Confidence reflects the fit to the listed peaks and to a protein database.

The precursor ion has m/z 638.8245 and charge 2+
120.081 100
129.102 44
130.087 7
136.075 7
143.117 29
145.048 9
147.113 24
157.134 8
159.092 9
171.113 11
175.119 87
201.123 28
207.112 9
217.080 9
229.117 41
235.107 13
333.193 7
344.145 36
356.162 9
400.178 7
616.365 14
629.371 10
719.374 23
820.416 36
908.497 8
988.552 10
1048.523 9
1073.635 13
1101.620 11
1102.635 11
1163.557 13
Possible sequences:
- LDDLTGLSEWK, firm, 99%
Calculated mass: 1275.6347 Da
Error: -0.2 ppm
Bonds covered: 7 of 10
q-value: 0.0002
Protein: Triacylglycerol lipase 5 (TGL5, Q12043)
Position in protein: 68-78
Organism: Saccharomyces cerevisiae
Observed mass: 1275.634 Da
Matched peaks:
  147.113 y1+
  333.193 y2+
  719.374 y6+
  820.416 y7+
  1048.523 y9+
  1163.557 y10+
  229.117 b2+
  344.145 b3+
  129.102 y1-H2O+
  130.087 y1-NH3+
  201.123 a2+
  159.092 immonium W

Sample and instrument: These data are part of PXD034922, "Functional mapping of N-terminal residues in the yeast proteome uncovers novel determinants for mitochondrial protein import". Sample: Saccharomyces cerevisiae. The proteins had been digested by trypsin. Acquired on Q Exactive with HCD.